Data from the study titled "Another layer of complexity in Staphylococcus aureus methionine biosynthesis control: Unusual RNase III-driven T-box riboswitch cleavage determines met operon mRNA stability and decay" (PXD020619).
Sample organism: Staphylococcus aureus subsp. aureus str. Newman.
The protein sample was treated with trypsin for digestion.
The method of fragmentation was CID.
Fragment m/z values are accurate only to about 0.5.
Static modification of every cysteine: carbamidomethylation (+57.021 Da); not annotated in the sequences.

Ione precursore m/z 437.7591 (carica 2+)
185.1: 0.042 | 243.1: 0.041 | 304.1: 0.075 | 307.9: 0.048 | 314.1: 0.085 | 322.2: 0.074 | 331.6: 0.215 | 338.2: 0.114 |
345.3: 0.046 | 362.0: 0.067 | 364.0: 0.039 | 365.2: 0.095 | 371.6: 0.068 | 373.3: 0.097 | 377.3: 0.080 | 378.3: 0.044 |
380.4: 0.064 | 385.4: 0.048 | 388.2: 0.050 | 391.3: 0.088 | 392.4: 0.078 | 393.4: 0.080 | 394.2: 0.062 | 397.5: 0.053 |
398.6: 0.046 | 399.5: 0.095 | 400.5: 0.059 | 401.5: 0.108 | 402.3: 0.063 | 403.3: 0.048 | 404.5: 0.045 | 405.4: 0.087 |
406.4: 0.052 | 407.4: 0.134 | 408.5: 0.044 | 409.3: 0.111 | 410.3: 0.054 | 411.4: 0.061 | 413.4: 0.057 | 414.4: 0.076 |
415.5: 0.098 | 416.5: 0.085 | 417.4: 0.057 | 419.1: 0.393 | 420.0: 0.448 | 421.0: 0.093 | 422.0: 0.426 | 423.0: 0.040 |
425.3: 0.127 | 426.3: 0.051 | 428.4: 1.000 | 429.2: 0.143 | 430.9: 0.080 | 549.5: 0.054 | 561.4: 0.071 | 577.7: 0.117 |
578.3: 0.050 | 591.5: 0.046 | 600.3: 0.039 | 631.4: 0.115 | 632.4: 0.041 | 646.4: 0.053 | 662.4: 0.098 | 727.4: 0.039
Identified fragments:
* 314.1 = y2 +ER(+10.01)
* 662.4 = y5 +PK(+8.01)D
* 561.4 = b5
Top hit: IVPK(+8.01)DER(+10.01), probability 0.45 or LVPK(+8.01)DER(+10.01), probability 0.45
Neutral mass: 873.504 Da